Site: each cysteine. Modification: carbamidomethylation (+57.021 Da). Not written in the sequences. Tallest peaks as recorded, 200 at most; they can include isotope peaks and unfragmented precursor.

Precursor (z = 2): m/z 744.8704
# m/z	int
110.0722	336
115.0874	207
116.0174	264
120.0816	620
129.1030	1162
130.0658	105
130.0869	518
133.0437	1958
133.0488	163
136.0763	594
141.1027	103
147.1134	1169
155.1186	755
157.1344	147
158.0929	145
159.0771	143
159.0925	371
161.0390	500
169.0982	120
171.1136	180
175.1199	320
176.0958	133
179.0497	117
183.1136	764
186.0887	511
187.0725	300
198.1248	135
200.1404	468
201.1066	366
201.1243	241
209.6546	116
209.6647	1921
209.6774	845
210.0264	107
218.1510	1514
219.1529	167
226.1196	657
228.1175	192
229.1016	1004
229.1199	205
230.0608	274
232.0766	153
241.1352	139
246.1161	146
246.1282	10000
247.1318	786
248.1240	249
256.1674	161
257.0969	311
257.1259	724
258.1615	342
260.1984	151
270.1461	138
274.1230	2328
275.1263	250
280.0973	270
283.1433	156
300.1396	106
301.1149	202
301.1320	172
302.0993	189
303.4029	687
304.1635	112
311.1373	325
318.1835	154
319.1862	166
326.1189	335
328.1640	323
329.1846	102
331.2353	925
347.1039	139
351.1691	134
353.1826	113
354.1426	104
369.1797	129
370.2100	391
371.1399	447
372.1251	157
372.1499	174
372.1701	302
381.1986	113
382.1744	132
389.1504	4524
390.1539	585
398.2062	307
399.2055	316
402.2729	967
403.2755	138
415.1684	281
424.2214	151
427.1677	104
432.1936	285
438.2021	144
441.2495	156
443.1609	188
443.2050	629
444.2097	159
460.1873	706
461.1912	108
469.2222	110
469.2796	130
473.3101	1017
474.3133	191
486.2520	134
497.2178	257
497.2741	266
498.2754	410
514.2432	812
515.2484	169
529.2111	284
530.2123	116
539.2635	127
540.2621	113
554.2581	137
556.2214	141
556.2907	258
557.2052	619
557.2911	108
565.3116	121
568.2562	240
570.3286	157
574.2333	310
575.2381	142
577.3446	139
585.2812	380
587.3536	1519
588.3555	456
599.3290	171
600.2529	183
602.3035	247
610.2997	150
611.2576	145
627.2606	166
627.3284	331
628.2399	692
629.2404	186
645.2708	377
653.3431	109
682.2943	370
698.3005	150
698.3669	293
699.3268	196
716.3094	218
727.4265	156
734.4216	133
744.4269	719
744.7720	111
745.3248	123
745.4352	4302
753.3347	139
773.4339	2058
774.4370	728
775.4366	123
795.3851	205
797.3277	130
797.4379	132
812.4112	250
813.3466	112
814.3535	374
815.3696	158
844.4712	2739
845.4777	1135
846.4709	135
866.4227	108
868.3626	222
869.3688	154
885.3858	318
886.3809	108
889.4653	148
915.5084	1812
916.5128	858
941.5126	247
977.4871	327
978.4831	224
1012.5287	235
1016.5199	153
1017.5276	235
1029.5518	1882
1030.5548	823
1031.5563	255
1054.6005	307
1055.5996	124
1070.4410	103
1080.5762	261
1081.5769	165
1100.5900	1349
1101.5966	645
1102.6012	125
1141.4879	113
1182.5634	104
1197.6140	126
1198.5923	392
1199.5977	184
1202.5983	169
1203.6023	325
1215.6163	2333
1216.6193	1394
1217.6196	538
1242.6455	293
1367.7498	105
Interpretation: CLDANAAWNAAIAK (99%)
Modifications: only the fixed ones
Calculated monoisotopic mass: 1487.7191 Da
Error: +4.8 ppm
Share of listed intensity explained: 63%
From protein: Small ribosomal subunit protein mS26 (mRpS26, Q9VVN2)
Taxon: Drosophila melanogaster
Fragment matches:
y1 +K	147.1134
y2 +A	218.1510
y3 +I	331.2353
y4 +A	402.2729
y5 +A	473.3101
y6 +N	587.3536
y7 +W	773.4339
y8 +A	844.4712
y9 +A	915.5084
y10 +N	1029.5518
y11 +A	1100.5900
y12 +D	1215.6163
b2 +CL	274.1230
b3 +D	389.1504
b4 +A	460.1873
b5 +N	574.2333
b6 +A	645.2708
b7 +A	716.3094
y1-H2O	129.1030
y1-NH3	130.0869
y2-H2O	200.1404
y2-NH3	201.1243
y6-NH3	570.3286
y10-NH3	1012.5287
y12-H2O	1197.6140
y12-NH3	1198.5923
b3-H2O	371.1399
b5-H2O	556.2214
b5-NH3	557.2052
b6-H2O	627.2606
b6-NH3	628.2399
b7-H2O	698.3005
b10-NH3	1070.4410
b11-NH3	1141.4879
a1	133.0437
a2	246.1282
a4	432.1936
internal-AN-CO	158.0929
internal-DA-CO	159.0771
internal-AN	186.0887
internal-DA	187.0725
internal-LD	229.1199
internal-AAI	256.1674
internal-ANA	257.1259
internal-DAN	301.1149
internal-WN	301.1320
internal-ANAA	328.1640
internal-NAAI	370.2100
internal-DANA	372.1499
internal-AWN	372.1701
internal-NAAW	443.2050
Imm-W	159.0925
y2 iso1	219.1529
a2 iso1	247.1318
b2 iso1	275.1263
b3 iso1	390.1539
y4 iso1	403.2755
internal-NAAW iso1	444.2097
b4 iso1	461.1912
y5 iso1	474.3133
b5 iso1	575.2381
y6 iso1	588.3555
b6-NH3 iso1	629.2404
y7 iso1	774.4370
y7 iso2	775.4366
y8 iso1	845.4777
y9 iso1	916.5128
y10 iso1	1030.5548
y10 iso2	1031.5563
y11 iso1	1101.5966
y11 iso2	1102.6012
y12-NH3 iso1	1199.5977
y12 iso1	1216.6193
y12 iso2	1217.6196

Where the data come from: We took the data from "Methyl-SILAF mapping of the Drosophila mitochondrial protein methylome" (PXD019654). Sample origin: Drosophila melanogaster. The digestion used trypsin. Precursor fragmentation: HCD.